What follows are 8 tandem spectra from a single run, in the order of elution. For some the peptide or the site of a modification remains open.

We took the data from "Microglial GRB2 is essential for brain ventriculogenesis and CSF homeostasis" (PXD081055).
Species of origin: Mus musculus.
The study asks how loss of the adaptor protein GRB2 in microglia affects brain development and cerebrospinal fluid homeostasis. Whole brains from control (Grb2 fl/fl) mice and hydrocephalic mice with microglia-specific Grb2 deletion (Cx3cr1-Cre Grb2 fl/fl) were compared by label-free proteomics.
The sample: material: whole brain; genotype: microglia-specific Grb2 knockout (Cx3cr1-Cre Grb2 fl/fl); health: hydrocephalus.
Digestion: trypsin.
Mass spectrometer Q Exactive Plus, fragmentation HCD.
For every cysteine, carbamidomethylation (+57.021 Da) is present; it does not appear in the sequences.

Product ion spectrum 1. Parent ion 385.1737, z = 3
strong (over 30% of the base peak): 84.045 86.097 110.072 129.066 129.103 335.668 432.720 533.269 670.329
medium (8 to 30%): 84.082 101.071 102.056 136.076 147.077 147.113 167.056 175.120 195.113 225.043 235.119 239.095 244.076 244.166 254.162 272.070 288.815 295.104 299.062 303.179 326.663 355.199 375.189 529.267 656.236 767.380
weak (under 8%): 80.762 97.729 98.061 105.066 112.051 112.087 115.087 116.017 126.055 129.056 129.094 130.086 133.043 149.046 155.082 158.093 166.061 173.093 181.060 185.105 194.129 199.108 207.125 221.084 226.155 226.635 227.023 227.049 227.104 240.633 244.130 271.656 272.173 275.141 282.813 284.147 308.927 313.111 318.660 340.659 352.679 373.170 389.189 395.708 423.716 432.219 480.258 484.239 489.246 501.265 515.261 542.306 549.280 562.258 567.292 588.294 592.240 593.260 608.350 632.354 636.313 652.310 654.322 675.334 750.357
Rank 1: ECPPHTEQR (confidence 0.99)
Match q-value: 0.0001
Taxon: Mus musculus
Measured neutral mass: 1152.499 Da
Ion assignments: {"y1+": 175.120, "y2+": 303.179, "y3+": 432.219, "y4+": 533.269, "y5+": 670.329, "y5++": 335.668, "y6+": 767.380, "y7++": 432.720, "y7+++": 288.815, "y1-NH3+": 158.093, "y4-H2O+": 515.261, "y5-H2O++": 326.663, "y6-NH3+": 750.357, "y6-H2O++": 375.189, "y7-H2O++": 423.716, "b2-H2O+": 272.070, "a1+": 102.056, "Imm-E-H2O": 84.045, "Imm-Q": 101.071, "Imm-H": 110.072, "Imm-R-NH3": 112.087, "Imm-C(cam)": 133.043}

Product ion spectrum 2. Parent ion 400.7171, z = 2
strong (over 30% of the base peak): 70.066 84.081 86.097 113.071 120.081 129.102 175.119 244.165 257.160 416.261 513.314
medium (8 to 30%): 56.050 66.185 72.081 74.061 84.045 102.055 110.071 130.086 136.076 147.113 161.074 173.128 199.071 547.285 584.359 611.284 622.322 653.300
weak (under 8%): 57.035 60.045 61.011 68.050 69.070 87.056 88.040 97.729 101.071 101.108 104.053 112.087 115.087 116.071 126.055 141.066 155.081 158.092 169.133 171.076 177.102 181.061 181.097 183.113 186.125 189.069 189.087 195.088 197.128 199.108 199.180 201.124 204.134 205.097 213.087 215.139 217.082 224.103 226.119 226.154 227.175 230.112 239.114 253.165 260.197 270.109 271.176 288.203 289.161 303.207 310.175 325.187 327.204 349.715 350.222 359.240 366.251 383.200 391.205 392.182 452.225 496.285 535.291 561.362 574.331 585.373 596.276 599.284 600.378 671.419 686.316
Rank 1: ESAPGALR (confidence 0.99)
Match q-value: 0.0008
Taxon: Mus musculus
Measured neutral mass: 799.420 Da
Ion assignments: {"y1+": 175.119, "y2+": 288.203, "y3+": 359.240, "y4+": 416.261, "y5+": 513.314, "y5++": 257.160, "b2+": 217.082, "y1-NH3+": 158.092, "y2-NH3+": 271.176, "y5-NH3+": 496.285, "b2-H2O+": 199.071, "b3-H2O+": 270.109, "a1+": 102.055, "a2+": 189.087, "internal APG": 226.119, "Imm-S": 60.045, "Imm-P": 70.066, "Imm-E-H2O": 84.045, "Imm-L/I": 86.097, "Imm-R-NH3": 112.087}

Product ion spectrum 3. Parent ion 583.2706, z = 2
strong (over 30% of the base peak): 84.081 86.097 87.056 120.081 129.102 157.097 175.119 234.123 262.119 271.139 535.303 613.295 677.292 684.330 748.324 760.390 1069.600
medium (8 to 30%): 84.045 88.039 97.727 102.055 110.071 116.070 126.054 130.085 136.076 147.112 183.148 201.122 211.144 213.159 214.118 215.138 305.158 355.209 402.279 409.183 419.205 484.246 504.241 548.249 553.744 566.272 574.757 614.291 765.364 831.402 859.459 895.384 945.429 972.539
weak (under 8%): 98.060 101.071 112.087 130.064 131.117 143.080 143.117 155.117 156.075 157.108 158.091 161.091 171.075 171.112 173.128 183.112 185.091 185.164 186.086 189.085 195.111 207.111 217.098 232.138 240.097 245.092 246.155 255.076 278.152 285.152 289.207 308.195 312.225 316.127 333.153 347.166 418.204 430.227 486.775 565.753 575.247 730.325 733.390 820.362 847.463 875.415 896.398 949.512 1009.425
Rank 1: GVNFAEEPM[Oxidation]R (confidence 0.99)
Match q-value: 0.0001
Taxon: Mus musculus
Measured neutral mass: 1164.527 Da
Ion assignments: {"y1+": 175.119, "y3+": 419.205, "y4+": 548.249, "y5+": 677.292, "y6+": 748.324, "y7+": 895.384, "y8+": 1009.425, "b2+": 157.097, "b3+": 271.139, "b4+": 418.204, "y1-H2O+": 157.108, "y1-NH3+": 158.091, "y3-CH4SO+": 355.209, "y4-CH4SO+": 484.246, "y5-CH4SO+": 613.295, "y6-CH4SO+": 684.330, "y6-H2O+": 730.325, "a2+": 129.102, "p-NH3++": 574.757, "internal NFA": 333.153, "Imm-E-H2O": 84.045, "Imm-N": 87.056, "Imm-E": 102.055, "Imm-R-NH3": 112.087, "Imm-F": 120.081}

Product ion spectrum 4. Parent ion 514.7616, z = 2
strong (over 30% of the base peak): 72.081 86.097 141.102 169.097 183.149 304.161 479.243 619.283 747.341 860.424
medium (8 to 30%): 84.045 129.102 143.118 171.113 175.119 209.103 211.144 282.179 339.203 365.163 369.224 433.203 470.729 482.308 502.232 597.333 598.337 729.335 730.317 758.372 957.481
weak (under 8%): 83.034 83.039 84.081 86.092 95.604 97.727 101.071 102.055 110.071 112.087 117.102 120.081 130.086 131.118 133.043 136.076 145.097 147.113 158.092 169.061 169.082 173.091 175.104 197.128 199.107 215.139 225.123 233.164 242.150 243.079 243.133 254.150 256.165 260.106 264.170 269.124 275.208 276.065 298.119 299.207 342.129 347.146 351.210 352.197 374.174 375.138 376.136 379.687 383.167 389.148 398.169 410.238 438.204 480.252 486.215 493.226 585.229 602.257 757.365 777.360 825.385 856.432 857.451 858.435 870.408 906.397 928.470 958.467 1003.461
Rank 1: APIQWEER (confidence 0.99)
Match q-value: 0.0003
Taxon: Mus musculus
Measured neutral mass: 1027.509 Da
Ion assignments: {"y1+": 175.119, "y2+": 304.161, "y3+": 433.203, "y4+": 619.283, "y5+": 747.341, "y5++": 374.174, "y6+": 860.424, "y7+": 957.481, "y7++": 479.243, "b2+": 169.097, "b3+": 282.179, "b4+": 410.238, "y1-NH3+": 158.092, "y4-NH3+": 602.257, "y5-H2O+": 729.335, "y5-NH3+": 730.317, "y7-NH3++": 470.729, "b3-H2O+": 264.170, "a2+": 141.102, "internal PI-CO": 183.149, "internal PI": 211.144, "internal IQ": 242.150, "internal PIQ": 339.203, "Imm-E-H2O": 84.045, "Imm-L/I": 86.097, "Imm-Q": 101.071, "Imm-E": 102.055, "Imm-R-NH3": 112.087}

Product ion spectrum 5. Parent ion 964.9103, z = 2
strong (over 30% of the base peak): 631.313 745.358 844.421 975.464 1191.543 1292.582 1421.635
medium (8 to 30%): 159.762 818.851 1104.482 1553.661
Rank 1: MAGTM[Oxidation]ETSEMVNGAAEQR (confidence 0.55); else M[Oxidation]AGTMETSEMVNGAAEQR (confidence 0.35)
The fragments leave the site open.
Taxon: Mus musculus
Measured neutral mass: 1927.806 Da
Ion assignments, assuming the first: {"y6+": 631.313, "y7+": 745.358, "y8+": 844.421, "y9+": 975.464, "y11+": 1191.543, "y12+": 1292.582, "y13+": 1421.635}

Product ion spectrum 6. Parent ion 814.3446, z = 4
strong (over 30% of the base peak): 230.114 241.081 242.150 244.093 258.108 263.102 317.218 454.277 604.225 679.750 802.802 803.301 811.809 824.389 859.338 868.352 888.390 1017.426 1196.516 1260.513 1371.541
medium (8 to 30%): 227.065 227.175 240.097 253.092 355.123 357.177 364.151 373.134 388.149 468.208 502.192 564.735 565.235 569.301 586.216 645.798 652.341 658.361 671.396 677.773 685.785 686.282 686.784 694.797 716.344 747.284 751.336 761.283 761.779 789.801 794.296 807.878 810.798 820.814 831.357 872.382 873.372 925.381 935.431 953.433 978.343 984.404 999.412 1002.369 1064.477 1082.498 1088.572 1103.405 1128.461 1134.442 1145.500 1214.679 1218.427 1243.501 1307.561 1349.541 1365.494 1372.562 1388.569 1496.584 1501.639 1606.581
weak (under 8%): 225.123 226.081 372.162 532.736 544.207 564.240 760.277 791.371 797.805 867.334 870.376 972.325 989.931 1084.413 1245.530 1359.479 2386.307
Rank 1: QEFDTMEDHAGDYTLLQDQEGDM[Oxidation]DHGLK (confidence 0.90)
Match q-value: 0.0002
Taxon: Mus musculus
Measured neutral mass: 3253.349 Da
Ion assignments: {"y3+": 317.218, "y4+": 454.277, "y5+": 569.301, "y6+": 716.344, "y7+": 831.357, "y8+": 888.390, "y9+": 1017.426, "y10+": 1145.500, "y11+": 1260.513, "y12+": 1388.569, "y12++": 694.797, "y13+": 1501.639, "y13++": 751.336, "y14++": 807.878, "b2+": 258.108, "b14++": 820.814, "y6-CH4SO+": 652.341, "y8-CH4SO+": 824.389, "y8-H2O+": 870.376, "y9-CH4SO+": 953.433, "y9-H2O+": 999.412, "y10-NH3+": 1128.461, "y10-H2O++": 564.240, "y10-NH3++": 564.735, "y11-CH4SO+": 1196.516, "y11-NH3+": 1243.501, "y12-NH3+": 1371.541, "y12-H2O++": 685.785, "y12-NH3++": 686.282, "b2-H2O+": 240.097, "b2-NH3+": 241.081, "b3-NH3+": 388.149, "b4-H2O+": 502.192, "b5-NH3+": 604.225, "b8-H2O+": 978.343, "b12-NH3+": 1359.479, "b12-H2O++": 679.750, "b13-H2O++": 761.283, "b13-NH3++": 761.779, "b14-H2O++": 811.809, "b15-H2O++": 868.352, "b16-NH3++": 925.381, "a2+": 230.114, "internal LL": 227.175, "internal LQ": 242.150, "internal QD": 244.093, "internal DH": 253.092, "internal FD": 263.102, "internal DQE-H2O": 355.123, "internal LQD": 357.177, "internal FDT": 364.151, "internal DQE": 373.134, "y10-NH3++ iso1": 565.235, "y12-NH3++ iso1": 686.784}

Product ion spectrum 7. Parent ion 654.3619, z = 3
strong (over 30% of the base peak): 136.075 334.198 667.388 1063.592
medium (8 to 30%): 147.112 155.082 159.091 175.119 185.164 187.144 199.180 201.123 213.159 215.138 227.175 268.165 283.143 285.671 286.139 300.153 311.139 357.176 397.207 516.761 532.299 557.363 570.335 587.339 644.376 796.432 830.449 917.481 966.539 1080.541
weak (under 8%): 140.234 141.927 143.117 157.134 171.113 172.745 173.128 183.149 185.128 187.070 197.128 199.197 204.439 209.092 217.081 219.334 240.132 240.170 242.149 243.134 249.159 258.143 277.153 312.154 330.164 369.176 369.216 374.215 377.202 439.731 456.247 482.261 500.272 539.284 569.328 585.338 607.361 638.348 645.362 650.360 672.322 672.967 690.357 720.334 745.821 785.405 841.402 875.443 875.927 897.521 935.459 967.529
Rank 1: ADVAVESLIPGLEPPVAQR (confidence 0.99)
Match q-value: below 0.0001
Taxon: Mus musculus
Measured neutral mass: 1960.064 Da
Ion assignments: {"y1+": 175.119, "y3+": 374.215, "y5+": 570.335, "y5++": 285.671, "y6+": 667.388, "y6++": 334.198, "y7+": 796.432, "y9+": 966.539, "y10+": 1063.592, "y10++": 532.299, "b2+": 187.070, "b3+": 286.139, "b4+": 357.176, "b5+": 456.247, "b7+": 672.322, "b8+": 785.405, "y5-NH3++": 277.153, "y6-NH3+": 650.360, "a3+": 258.143, "internal VA-CO": 143.117, "internal PG": 155.082, "internal VA": 171.113, "internal SL-CO": 173.128, "internal PV": 197.128, "internal LI-CO": 199.180, "internal SL": 201.123, "internal LE-CO": 215.138, "internal ES": 217.081, "internal LI": 227.175, "internal LE": 243.134, "internal IPG": 268.165, "internal AVE": 300.153, "internal ESL-H2O": 312.154, "internal ESL": 330.164, "internal PGLE": 397.207}

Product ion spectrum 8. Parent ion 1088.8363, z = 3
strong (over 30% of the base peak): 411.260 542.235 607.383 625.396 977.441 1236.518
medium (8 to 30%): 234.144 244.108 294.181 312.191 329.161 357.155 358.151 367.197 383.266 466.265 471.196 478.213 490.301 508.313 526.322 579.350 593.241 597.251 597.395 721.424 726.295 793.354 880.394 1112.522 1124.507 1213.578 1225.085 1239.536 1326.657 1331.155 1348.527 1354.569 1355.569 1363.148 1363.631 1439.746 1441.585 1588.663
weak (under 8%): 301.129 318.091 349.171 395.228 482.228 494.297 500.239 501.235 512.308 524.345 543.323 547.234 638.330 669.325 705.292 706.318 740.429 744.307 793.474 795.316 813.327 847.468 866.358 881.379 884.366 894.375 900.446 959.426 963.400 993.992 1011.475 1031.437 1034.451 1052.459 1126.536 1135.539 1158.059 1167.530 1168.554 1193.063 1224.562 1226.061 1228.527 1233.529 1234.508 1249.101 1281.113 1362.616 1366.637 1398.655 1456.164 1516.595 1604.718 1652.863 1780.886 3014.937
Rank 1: TLPTLVPAPPSAEDESAFSDDFPSSLDEDSK (confidence 0.99)
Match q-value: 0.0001
Taxon: Mus musculus
Measured neutral mass: 3263.487 Da
Ion assignments: {"y2+": 234.144, "y3+": 349.171, "y4+": 478.213, "y5+": 593.241, "y6+": 706.318, "y7+": 793.354, "y8+": 880.394, "y9+": 977.441, "y10+": 1124.507, "y11+": 1239.536, "y12+": 1354.569, "y13+": 1441.585, "y14+": 1588.663, "y23++": 1236.518, "b3+": 312.191, "b5+": 526.322, "b6+": 625.396, "b8+": 793.474, "y9-H2O+": 959.426, "b3-H2O+": 294.181, "b4-H2O+": 395.228, "b5-H2O+": 508.313, "b6-H2O+": 607.383, "a6+": 597.395, "internal SDD": 318.091, "internal PTLV": 411.260, "internal PPSAE": 482.228, "internal PTLVPA": 579.350, "internal PPSAED": 597.251, "y12+ iso1": 1355.569}